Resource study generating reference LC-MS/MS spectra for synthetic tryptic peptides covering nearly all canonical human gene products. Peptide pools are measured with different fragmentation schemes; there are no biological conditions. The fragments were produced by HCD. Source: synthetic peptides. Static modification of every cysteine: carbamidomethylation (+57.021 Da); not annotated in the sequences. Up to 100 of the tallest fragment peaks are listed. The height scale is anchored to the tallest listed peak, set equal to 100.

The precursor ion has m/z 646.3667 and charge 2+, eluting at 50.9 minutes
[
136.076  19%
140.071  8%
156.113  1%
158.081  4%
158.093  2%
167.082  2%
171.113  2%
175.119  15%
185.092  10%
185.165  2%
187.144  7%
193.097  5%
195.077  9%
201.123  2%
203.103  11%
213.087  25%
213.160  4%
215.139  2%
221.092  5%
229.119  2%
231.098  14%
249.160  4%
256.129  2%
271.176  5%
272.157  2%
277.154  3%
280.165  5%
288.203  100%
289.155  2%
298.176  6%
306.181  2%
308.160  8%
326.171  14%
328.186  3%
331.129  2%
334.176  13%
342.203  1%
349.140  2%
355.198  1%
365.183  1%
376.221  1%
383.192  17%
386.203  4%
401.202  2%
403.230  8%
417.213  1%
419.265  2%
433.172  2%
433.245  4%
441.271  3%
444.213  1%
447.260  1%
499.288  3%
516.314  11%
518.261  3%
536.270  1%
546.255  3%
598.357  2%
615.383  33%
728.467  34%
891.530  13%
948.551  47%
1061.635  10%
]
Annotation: 136.076 immonium Y, 158.093 y1-NH3, 171.113 internal-IG, 175.119 y1, 185.165 internal-IV-CO, 187.144 internal-TI-CO, 193.097 internal-GY-CO, 201.123 internal-LD-CO, 203.103 a2, 213.087 b2-H2O, 213.160 internal-IV, 215.139 internal-TI, 221.092 internal-GY, 229.119 internal-LD, 231.098 b2, 249.160 internal-YI-CO, 271.176 y2-NH3, 277.154 internal-YI, 288.203 y2, 326.171 b3-H2O, 328.186 internal-VLD, 334.176 internal-IGY, 342.203 internal-LDL, 376.221 internal-YIV, 383.192 b4-H2O, 386.203 y3-NH3, 401.202 b4, 403.230 y3, 433.245 internal-GYIV, 441.271 internal-IVLD, 447.260 internal-IGYI, 499.288 y4-NH3, 516.314 y4, 546.255 b5-H2O, 598.357 y5-NH3, 615.383 y5, 728.467 y6, 891.530 y7, 948.551 y8, 1061.635 y9
ID: ETIGYIVLDLR
Reliability: 99%
Modifications: none
Molecular formula: C59H98N14O18
Calculated monoisotopic mass: 1290.7184 Da
Error: +0.4 ppm
Bond coverage: 9 of 10
Measured neutral mass: 1290.719 Da